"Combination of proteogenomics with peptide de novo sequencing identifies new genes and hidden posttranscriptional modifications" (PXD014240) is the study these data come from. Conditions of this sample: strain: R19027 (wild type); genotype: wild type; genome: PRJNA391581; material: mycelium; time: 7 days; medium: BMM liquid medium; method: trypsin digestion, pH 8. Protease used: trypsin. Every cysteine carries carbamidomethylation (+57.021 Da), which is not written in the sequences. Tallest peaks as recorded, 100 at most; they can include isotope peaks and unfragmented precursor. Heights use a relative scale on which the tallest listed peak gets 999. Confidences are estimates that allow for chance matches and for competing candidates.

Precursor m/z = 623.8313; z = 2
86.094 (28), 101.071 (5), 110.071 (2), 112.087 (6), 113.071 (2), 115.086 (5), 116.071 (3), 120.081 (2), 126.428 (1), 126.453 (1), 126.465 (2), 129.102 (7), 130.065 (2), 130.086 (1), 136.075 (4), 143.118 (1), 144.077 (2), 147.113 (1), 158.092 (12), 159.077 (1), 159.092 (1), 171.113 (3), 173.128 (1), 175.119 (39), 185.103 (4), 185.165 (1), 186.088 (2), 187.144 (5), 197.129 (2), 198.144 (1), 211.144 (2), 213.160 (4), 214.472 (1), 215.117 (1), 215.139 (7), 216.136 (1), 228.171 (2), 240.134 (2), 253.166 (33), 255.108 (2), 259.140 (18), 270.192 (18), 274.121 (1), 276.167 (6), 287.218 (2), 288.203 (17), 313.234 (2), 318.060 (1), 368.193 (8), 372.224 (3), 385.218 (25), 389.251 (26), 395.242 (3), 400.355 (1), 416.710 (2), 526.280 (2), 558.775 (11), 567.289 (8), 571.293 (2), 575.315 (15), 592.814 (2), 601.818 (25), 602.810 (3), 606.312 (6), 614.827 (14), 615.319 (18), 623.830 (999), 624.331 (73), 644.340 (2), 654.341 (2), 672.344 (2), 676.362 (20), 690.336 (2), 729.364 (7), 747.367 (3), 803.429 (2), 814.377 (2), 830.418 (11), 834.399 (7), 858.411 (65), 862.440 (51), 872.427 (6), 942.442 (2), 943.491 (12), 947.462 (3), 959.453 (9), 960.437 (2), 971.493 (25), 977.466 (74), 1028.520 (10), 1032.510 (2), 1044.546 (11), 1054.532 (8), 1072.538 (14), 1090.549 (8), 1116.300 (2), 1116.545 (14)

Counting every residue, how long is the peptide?
The peptide is 10 residues long.

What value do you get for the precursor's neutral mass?
1245.648 Da, obtained as 2 × (m/z − 1.00728).

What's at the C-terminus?
R = arginine.

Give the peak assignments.
- 175.12: y(1)
- 276.17: y(2)
- 389.25: y(3)
- 575.32: y(5)
- 676.36: y(6)
- 862.44: y(7)
- 977.47: y(8)
- 567.29: y(9)²⁺
- 270.19: b(2)
- 385.22: b(3)
- 571.29: b(4)
- 672.34: b(5)
- 729.36: b(6)
- 858.41: b(7)
- 971.49: b(8)
- 1072.54: b(9)
- 158.09: y(1)-NH3
- 259.14: y(2)-NH3
- 372.22: y(3)-NH3
- 959.45: y(8)-H2O
- 960.44: y(8)-NH3
- 1116.55: y(9)-NH3
- 558.78: y(9)-NH3²⁺
- 253.17: b(2)-NH3
- 368.19: b(3)-NH3
- 654.34: b(5)-H2O
- 1054.53: b(9)-H2O
- 830.42: a(7)
- 1044.55: a(9)
- 614.83: parent-H2O²⁺
- 615.32: parent-NH3²⁺
- 623.83: parent²⁺
- 159.08: internal TG
- 187.14: internal IT-CO
- 197.13: internal IT-H2O
- 215.14: internal IT
- 112.09: immonium R-NH3
- 159.09: immonium W
- 624.33: parent²⁺ isotope

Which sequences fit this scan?
- IRDWTGEITR (prob. 0.99)

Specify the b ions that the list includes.
b2, b3, b4, b5, b6, b7, b8 and b9.